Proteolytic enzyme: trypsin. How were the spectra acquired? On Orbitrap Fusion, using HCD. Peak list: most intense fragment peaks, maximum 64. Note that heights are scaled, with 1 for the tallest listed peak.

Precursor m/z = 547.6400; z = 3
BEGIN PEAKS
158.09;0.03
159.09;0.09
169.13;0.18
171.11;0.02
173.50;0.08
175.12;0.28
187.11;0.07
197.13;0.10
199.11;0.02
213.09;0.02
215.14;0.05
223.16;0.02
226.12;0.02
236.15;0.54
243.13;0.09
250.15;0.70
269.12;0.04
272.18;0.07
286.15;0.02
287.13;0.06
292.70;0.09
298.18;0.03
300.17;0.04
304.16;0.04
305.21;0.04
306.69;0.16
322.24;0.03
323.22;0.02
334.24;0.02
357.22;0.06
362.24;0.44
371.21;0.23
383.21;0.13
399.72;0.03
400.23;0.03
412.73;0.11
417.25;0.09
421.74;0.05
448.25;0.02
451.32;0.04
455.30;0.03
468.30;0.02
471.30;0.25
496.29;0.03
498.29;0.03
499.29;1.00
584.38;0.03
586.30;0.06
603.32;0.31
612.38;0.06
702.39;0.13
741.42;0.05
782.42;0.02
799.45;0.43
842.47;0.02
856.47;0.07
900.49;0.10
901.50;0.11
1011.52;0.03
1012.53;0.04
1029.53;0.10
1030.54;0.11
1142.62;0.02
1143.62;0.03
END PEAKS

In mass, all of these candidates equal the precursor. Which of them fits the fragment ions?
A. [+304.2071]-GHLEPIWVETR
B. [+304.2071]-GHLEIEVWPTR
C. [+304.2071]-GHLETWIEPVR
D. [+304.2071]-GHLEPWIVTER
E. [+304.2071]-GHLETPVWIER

Choose E, [+304.2071]-GHLETPVWIER.

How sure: 0.99
Explained peaks: b2 = 499.29 | b2++ = 250.15 | b1 = 362.24 | y6 = 799.45 | y4 = 603.32 | y1 = 175.12 | a2 = 471.30 | b4++ = 371.21 | int(PV-CO) = 169.13 | b3++ = 306.69 | y5 = 702.39 | int(PVW) = 383.21 | b5-H2O++ = 412.73 | y8 M+1 = 1030.54 | y7 M+1 = 901.50 | y8 = 1029.53 | int(PV) = 197.13 | y7 = 900.49 | y3 = 417.25 | imm W = 159.09 | int(LE) = 243.13 | int(WI-CO) = 272.18 | y4-NH3 = 586.30 | y2-NH3 = 287.13 | b3 = 612.38 | b4 = 741.42 | int(LE-CO) = 215.14 | b5++ = 421.74 | tag ion = 305.21 | int(WI) = 300.17 | y2 = 304.16 | y8-H2O M+1 = 1012.53 | y6++ = 400.23 | int(PVWI) = 496.29 | y1-NH3 = 158.09 | y8-H2O = 1011.52 | a3 = 584.38 | y9 M+1 = 1143.62 | int(TPV) = 298.18 | int(TP) = 199.11 | y6-NH3 = 782.42 | y9 = 1142.62 | b5 = 842.47 | int(VW) = 286.15 | int(TP-CO) = 171.11 | a1 = 334.24